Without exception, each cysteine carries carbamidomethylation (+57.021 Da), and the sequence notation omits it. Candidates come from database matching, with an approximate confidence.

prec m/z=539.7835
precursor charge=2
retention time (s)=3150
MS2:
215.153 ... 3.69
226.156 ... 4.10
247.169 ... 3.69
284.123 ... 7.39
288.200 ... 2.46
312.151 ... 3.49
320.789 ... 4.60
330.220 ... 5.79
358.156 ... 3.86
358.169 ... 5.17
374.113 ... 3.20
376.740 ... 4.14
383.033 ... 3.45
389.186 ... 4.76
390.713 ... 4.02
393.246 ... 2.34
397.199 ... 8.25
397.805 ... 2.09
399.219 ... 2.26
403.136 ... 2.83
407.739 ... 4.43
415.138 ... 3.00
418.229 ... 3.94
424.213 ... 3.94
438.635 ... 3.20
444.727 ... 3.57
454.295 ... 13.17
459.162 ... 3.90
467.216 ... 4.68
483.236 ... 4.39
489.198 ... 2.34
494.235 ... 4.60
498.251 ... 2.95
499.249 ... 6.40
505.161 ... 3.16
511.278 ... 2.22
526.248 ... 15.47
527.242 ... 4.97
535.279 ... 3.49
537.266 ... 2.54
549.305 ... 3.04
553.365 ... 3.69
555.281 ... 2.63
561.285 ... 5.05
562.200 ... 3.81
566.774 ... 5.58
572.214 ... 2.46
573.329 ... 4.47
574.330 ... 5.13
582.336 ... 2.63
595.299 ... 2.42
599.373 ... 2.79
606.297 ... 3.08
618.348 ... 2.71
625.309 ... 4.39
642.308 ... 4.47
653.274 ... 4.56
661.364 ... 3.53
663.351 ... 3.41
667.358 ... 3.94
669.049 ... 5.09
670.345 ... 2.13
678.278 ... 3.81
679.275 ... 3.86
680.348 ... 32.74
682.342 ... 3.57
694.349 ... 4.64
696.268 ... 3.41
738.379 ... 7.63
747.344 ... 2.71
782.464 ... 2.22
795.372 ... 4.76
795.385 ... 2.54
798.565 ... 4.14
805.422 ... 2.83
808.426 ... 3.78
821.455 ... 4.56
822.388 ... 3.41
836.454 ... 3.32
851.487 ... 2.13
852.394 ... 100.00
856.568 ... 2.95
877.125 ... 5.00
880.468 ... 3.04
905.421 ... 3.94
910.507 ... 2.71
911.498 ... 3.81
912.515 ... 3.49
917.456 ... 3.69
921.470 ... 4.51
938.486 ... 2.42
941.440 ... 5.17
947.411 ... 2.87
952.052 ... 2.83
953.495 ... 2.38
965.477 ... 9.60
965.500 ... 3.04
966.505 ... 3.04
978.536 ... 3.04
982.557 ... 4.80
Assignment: LLGDMNFLR (secure)
Modifications: none
Matched intensity: 30%
Bond coverage: 6 of 8
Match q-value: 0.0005
Observed mass: 1077.552 Da
Peak annotations: 288.200 [y(2)] | 389.186 [y(6)-H2O(2+)] | 399.219 [b(4)] | 549.305 [y(4)] | 680.348 [y(5)] | 795.372 [y(6)] | 852.394 [y(7)] | 965.477 [y(8)]

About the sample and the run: Cleavage enzyme: trypsin. Which instrument? timsTOF Pro.